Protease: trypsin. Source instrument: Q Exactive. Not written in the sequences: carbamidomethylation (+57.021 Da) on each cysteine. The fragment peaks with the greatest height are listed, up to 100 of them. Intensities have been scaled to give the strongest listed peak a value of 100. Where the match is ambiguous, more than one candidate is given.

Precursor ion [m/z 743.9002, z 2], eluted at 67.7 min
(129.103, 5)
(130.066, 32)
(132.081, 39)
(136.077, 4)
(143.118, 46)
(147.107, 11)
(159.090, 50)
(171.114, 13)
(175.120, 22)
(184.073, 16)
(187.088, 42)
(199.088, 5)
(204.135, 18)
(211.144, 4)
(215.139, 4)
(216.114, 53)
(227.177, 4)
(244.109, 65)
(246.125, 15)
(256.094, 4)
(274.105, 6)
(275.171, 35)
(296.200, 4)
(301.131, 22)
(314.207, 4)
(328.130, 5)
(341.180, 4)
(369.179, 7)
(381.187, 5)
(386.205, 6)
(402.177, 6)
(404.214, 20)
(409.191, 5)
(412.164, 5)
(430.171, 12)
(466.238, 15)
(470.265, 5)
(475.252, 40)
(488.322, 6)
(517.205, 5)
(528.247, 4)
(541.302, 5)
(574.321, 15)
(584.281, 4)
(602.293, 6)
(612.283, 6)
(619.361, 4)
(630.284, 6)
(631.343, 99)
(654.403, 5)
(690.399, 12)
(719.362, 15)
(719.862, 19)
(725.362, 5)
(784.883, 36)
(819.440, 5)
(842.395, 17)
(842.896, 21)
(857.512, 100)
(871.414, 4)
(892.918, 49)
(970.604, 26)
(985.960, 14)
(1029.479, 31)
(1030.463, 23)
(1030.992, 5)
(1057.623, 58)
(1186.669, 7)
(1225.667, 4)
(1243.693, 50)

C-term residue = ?
K, that is, lysine.

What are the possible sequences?
GWGESIIIGVAEAGK, probability 99%

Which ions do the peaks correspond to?
204.135 is y2 | 275.171 is y3 | 404.214 is y4 | 475.252 is y5 | 574.321 is y6 | 631.343 is y7 | 857.512 is y9 | 970.604 is y10 | 1057.623 is y11 | 1186.669 is y12 | 1243.693 is y13 | 244.109 is b2 | 301.131 is b3 | 430.171 is b4 | 517.205 is b5 | 630.284 is b6 | 129.103 is y1-18 | 386.205 is y4-18 | 412.164 is b4-18 | 612.283 is b6-18 | 725.362 is b7-18 | 216.114 is a2 | 402.177 is a4 | 602.293 is a6 | 143.118 is int. IG-28 | 171.114 is int. IG | 227.177 is int. II | 256.094 is int. GES-18 | 274.105 is int. GES | 296.200 is int. SII-18 | 314.207 is int. SII | 159.090 is immonium W

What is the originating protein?
S-(hydroxymethyl)glutathione dehydrogenase (BruAb1_0127, Q57FP2), residues 281 to 295.

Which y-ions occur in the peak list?
y2, y3, y4, y5, y6, y7, y9, y10, y11, y12 and y13.